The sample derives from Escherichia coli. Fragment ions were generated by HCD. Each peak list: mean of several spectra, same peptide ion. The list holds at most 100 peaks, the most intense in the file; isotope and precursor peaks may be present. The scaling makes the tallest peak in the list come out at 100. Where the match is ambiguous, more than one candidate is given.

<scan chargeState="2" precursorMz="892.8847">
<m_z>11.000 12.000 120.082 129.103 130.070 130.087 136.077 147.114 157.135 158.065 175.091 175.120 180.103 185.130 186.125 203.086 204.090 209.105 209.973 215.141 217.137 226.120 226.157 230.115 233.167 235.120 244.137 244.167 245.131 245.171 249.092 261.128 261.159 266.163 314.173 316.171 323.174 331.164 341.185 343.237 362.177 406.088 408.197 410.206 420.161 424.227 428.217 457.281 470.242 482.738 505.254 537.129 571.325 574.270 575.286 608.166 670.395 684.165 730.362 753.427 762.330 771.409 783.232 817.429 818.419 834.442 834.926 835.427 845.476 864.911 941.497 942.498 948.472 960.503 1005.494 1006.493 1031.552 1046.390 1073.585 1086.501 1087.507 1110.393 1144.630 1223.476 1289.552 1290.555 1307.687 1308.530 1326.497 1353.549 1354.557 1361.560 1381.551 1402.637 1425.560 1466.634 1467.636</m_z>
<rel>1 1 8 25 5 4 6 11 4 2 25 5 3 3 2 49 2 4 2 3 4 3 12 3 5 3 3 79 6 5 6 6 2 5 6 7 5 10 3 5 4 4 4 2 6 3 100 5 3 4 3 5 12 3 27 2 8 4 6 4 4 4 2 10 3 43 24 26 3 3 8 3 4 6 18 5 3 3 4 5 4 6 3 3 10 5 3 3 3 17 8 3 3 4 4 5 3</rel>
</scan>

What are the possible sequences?
1. MAIC(cam)GSC(cam)GMM(ox)VNNVPK (95%)

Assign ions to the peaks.
244.167 y_2; 203.086 b_2; 129.103 y_1-H2O; 175.091 a_2; 1005.494 y_9; 571.325 y_5; 226.157 y_2-H2O; 147.114 y_1; 817.429 y_7; 670.395 y_6; 941.497 y_9-CH4SO; 316.171 b_3; 343.237 y_3; 1006.493 y_9 13C; 245.171 y_2 13C; 457.281 y_4; 753.427 y_7-CH4SO; 948.472 y_8; 130.087 y_1-NH3; 942.498 y_9-CH4SO 13C; 818.419 y_7 13C; 204.090 b_2 13C

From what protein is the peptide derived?
Fumarate reductase iron-sulfur subunit (frdB, P0AC47), residues 60 to 75.

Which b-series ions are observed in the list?
b2 and b3.

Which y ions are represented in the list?
y1, y2, y3, y4, y5, y6, y7, y8 and y9.